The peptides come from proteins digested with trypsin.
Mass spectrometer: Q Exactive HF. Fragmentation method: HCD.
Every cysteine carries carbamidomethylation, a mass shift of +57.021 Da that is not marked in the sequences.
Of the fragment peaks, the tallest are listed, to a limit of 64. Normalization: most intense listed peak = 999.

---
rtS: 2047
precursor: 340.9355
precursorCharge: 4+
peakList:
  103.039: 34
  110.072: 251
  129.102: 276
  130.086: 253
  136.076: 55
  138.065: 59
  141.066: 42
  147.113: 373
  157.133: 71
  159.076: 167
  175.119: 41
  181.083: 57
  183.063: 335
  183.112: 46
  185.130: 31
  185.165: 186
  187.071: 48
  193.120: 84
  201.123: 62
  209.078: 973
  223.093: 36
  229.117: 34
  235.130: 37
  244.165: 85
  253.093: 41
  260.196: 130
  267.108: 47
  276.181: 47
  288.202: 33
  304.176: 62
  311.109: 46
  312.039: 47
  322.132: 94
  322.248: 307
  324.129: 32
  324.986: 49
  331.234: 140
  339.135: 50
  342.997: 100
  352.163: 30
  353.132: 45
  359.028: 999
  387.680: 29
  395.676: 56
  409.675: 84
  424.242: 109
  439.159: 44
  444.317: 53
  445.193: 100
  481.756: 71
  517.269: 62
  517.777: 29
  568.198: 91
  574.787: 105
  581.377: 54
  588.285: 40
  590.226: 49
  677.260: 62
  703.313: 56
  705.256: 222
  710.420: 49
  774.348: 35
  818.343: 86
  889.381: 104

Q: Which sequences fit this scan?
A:
1. VIDADHEHIAIK (confidence 99%)

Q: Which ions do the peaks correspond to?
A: 110.072 = immonium H | 129.102 = y1-H2O | 130.086 = y1-NH3 | 147.113 = y1 | 185.165 = a2 | 260.196 = y2 | 324.129 = int ADH | 331.234 = y3 | 424.242 = y7²⁺ | 439.159 = int DADH | 444.317 = y4 | 481.756 = y8²⁺ | 517.269 = y9²⁺ | 574.787 = y10²⁺ | 581.377 = y5 | 710.420 = y6

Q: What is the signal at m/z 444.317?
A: The ion y4 gives the peak at m/z 444.317; it corresponds to the last 4 residues (IAIK), charge 1+.

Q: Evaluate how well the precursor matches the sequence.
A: The calculated m/z equals 340.9359; accordingly, the error equals -1.3 ppm.

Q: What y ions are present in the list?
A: y1, y2, y3, y4, y5, y6, y7, y8, y9 and y10.